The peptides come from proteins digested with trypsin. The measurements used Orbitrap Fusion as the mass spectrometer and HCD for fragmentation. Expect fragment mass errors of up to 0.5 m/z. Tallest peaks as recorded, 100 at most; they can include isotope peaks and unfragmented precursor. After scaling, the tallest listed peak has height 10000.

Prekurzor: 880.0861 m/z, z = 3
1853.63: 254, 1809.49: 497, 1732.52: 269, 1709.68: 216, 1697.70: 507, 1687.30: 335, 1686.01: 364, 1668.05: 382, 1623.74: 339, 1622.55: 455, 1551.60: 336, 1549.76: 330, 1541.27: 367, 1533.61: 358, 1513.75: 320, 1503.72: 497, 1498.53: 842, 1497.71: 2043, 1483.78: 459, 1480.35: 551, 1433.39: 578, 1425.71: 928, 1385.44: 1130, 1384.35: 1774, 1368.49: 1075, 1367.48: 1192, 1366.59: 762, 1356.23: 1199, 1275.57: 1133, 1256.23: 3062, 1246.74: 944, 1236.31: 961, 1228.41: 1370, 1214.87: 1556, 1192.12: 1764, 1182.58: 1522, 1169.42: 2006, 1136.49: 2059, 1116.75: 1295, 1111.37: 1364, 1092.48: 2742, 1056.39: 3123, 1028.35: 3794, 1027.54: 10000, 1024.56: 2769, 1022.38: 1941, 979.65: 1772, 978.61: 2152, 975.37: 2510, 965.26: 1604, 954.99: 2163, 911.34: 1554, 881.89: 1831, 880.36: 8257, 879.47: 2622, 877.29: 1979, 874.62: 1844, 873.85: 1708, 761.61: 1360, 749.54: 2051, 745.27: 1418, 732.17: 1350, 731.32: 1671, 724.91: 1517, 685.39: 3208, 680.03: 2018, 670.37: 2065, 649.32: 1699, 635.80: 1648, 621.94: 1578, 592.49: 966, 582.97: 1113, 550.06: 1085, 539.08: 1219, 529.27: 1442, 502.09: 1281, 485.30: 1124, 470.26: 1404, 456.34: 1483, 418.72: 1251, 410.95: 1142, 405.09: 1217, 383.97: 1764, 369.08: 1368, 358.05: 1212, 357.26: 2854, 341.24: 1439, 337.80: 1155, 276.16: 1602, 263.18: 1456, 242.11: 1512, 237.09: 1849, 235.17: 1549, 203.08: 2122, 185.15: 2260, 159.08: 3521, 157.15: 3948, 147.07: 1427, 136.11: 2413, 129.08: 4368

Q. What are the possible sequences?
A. ALGNNDPMQSILQSLEQQHEEEK
P(correct): 0.99

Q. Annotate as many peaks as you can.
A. 147.07 y1, 276.16 y2, 405.09 y3, 203.08 y3²⁺, 1056.39 y8, 1169.42 y9, 1256.23 y10, 1497.71 y12, 749.54 y12²⁺, 1697.70 y14, 1027.54 y17²⁺, 685.39 y17³⁺, 185.15 b2, 242.11 b3, 470.26 b5, 1246.74 b22²⁺, 129.08 y1-H2O, 1366.59 y11-H2O, 911.34 b17-H2O²⁺, 975.37 b18-H2O²⁺, 157.15 a2, 1498.53 y12 13C

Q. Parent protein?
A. Kinesin 13B (kif13b.L, B9UR70), residues 599 to 621; number of other genes with the same peptide: 3.

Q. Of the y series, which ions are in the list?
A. y1, y2, y3, y8, y9, y10, y12, y14 and y17.

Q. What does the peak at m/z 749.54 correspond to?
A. At m/z 749.54 the ion is y12²⁺, which denotes the last 12 residues (LQSLEQQHEEEK), charge 2+.